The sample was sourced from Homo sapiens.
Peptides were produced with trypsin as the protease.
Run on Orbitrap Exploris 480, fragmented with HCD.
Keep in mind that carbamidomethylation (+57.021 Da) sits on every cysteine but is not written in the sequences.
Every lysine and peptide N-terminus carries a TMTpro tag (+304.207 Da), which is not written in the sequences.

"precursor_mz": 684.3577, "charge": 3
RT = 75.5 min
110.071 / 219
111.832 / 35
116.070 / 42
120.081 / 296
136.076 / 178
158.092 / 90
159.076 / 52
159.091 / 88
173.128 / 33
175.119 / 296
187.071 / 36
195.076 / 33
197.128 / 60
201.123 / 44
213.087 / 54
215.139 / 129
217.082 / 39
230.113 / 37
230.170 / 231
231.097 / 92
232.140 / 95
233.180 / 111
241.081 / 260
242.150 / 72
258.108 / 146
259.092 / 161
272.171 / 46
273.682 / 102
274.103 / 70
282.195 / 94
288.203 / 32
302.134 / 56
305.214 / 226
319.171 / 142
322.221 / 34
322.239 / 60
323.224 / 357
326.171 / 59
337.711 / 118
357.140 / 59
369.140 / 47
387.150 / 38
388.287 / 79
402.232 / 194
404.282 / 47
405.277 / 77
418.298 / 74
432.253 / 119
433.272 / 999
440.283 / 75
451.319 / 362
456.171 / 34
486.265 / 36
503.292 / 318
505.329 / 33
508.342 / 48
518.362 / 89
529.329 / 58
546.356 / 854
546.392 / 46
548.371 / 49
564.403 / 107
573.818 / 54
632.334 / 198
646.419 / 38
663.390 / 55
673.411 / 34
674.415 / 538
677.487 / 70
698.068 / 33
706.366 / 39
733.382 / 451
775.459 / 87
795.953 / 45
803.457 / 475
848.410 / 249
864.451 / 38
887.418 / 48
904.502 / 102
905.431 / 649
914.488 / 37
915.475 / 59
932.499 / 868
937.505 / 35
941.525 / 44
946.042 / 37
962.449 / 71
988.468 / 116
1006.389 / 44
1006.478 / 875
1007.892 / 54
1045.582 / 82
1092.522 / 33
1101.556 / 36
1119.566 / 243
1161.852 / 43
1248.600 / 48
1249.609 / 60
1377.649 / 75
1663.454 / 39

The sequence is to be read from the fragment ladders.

The 3+ precursor ion, m/z 684.3577, has neutral mass 2050.051 Da.

The y series goes from the C-terminus, and its starting value is water plus a proton (19.018):
y1 175.119: +156.101 = R
y2 232.140: +57.021 = G
y3 319.171: +87.031 = S
y4 432.253: +113.082 = L/I
y5 503.292: +71.039 = A
y6 632.334: +129.042 = E
y7 733.382: +101.048 = T
y8 848.410: +115.028 = perhaps D
y9 905.431: +57.021 = G
y10 1006.478: +101.047 = T
y11 1119.566: +113.088 = L/I
y12 1248.600: +129.034 = E
y13 1377.649: +129.049 = E
MH+ exceeds the last y ion by 673.41, corresponding to an open gap

From a start of one proton (1.007), the b ions read from the N-terminal end:
b1 433.272: +432.265 = Q with the terminal +304.21
b2 546.356: +113.084 = L/I
b3 674.415: +128.059 = Q
b4 803.457: +129.042 = E
b5 932.499: +129.042 = E
b6 1045.582: +113.083 = L/I

Result: QLQEELTG[gap 115.028]TEALSGR, incomplete where a mass is shown. Leu and Ile weigh the same, so both are written L.

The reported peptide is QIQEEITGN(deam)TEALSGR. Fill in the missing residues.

- N(deam): calculated 115.027, observed 115.028
Its calculated mass is 2050.050 Da, and the precursor gives 2050.051.

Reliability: 99%
Assignments: 158.09 y1-NH3; 159.08 internal TG; 173.13 internal LS-CO; 175.12 y1; 197.13 internal IT-H2O; 201.12 internal LS; 213.09 internal TE-H2O; 215.14 internal IT; 217.08 internal N(deam)T; 230.11 internal QE-CO; 231.10 internal TE; 232.14 y2; 241.08 internal EE-H2O; 242.15 internal IQ; 258.11 internal QE; 259.09 internal EE; 274.10 internal TGN(deam); 302.13 internal TEA; 305.21 whole tag; 319.17 y3; 369.14 internal QEE-H2O; 387.15 internal QEE; 405.28 a1; 432.25 y4; 433.27 b1; 486.27 y5-NH3; 503.29 y5; 518.36 a2; 529.33 b2-NH3; 546.36 b2; 632.33 y6; 646.42 a3; 674.42 b3; 733.38 y7; 775.46 a4; 803.46 b4; 848.41 y8; 887.42 y9-H2O; 904.50 a5; 905.43 y9; 914.49 b5-H2O; 915.48 b5-NH3; 932.50 b5; 988.47 y10-H2O; 1006.48 y10; 1045.58 b6; 1101.56 y11-H2O; 1119.57 y11; 1248.60 y12; 1249.61 y12 M+1; 1377.65 y13